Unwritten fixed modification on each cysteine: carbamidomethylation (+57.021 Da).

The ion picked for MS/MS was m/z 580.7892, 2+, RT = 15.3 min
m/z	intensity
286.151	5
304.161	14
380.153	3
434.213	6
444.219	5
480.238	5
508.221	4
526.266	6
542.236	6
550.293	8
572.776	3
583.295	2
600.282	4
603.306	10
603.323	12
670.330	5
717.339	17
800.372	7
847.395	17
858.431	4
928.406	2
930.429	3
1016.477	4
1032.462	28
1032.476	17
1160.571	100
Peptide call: KWENAVEER
ID confidence: 0.99
Modifications: none
Elemental formula: C50H77N15O17
Calculated monoisotopic mass: 1159.5622 Da
Precursor error: +1.4 ppm
Cleavages seen: 4 of 8
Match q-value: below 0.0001
Species: Flavobacterium johnsoniae
Residues the ladder does not order: W2-E3, A5-E7, E8-R9
Peak assignments:
286.151	5	y2-H2O
304.161	14	y2
380.153	3	?
434.213	6	?
444.219	5	b3
480.238	5	?
508.221	4	y8-NH3(2+)
526.266	6	?
542.236	6	?
550.293	8	?
572.776	3	?
583.295	2	?
600.282	4	?
603.306	10	y5
603.323	12	?
670.330	5	?
717.339	17	y6
800.372	7	?
847.395	17	?
858.431	4	?
928.406	2	?
930.429	3	?
1016.477	4	?
1032.462	28	?
1032.476	17	y8
1160.571	100	?

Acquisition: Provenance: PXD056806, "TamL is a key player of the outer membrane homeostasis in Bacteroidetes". Sample: Flavobacterium johnsoniae. Sample conditions: medium: CYE medium. Enzymatic digestion was performed using trypsin. The peptides were measured on timsTOF Pro.